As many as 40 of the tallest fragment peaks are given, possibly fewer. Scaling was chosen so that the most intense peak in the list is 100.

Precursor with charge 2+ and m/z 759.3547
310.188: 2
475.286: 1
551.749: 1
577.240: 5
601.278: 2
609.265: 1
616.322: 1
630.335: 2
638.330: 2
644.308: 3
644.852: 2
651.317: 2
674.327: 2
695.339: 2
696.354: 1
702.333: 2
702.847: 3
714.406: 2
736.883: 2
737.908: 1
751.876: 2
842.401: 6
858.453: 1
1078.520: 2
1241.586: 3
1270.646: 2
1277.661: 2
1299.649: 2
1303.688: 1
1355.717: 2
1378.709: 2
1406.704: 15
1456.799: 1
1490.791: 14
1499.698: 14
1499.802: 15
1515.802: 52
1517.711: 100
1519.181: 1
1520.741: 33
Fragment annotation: 644.308 -> y6, 842.401 -> y8, 1078.520 -> y10, 1241.586 -> y11, 577.240 -> b4, 1517.711 -> precursor
Sequences that fit:
#1 EFYHVPTHSDASK (70%)
#2 something else (30%)
Precursor neutral mass: 1516.695 Da

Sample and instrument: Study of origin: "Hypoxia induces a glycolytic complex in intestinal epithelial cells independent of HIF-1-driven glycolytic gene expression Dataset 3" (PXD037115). The sample derives from Homo sapiens. Conditions of this sample: strain: Caco-2; material: cells. Digested with trypsin. The instrument in this experiment was Q Exactive. Multiply charged fragments may be listed at their singly charged m/z, since the data were charge-deconvoluted.